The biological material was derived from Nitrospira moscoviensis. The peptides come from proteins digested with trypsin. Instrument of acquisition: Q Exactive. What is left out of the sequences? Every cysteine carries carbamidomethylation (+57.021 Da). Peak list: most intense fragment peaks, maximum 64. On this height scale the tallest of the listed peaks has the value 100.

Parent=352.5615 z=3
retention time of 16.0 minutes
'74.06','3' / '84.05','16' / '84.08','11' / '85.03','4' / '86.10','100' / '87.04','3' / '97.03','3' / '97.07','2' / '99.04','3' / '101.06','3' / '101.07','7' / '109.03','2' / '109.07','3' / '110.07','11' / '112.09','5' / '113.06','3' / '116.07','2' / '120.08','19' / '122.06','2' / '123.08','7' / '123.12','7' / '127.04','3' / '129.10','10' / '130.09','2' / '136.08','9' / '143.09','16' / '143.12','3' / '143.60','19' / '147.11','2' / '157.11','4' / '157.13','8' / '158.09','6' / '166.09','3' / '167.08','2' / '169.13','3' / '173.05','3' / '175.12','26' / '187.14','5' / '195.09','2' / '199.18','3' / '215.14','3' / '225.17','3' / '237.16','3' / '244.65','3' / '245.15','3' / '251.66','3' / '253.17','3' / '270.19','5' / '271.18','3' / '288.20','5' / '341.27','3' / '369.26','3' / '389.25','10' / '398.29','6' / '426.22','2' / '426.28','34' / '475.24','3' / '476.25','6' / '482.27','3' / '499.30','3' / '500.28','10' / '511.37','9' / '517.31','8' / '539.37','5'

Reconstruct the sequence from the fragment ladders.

The precursor at m/z 352.5615 with charge 3+ has a neutral mass of 1054.663 Da.

The y ladder begins at 19.018 (water plus a proton) and is read from the C-terminus:
y1 175.12: +156.10 = R
y2 288.20: +113.08 = L/I
y3 389.25: +101.05 = T
y4 517.31: +128.06 = Q
From the last y ion up to MH+: 538.36 = an unassigned stretch

Stepping through the b ions from the N-terminus, beginning from a proton (1.007):
b2 270.19: +269.18 = possibly L/I + R
b3 369.26: +99.07 = V
b4 426.28: +57.02 = G
b5 539.37: +113.09 = L/I

Together the steps give {269.18}VGLQTLR, with each open stretch written as its mass. Read L as L or I.

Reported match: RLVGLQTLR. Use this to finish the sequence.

269.18 = RL (calculated 269.185)
The peptide's calculated mass is 1054.661 Da.

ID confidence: high, 99%
Peak annotations:
y1	175.12
y2	288.20
y3	389.25
y4	517.31
b2	270.19
b3	369.26
b4	426.28
b5	539.37
y1-H2O	157.11
y1-NH3	158.09
y2-NH3	271.18
y4-H2O	499.30
y4-NH3	500.28
b2-NH3	253.17
a3	341.27
a4	398.29
a5	511.37
internal-TL-CO	187.14
internal-TL	215.14
imm(T)	74.06
imm(Q-NH3)	84.05
imm(L/I)	86.10
imm(Q)	101.07
imm(R-NH3)	112.09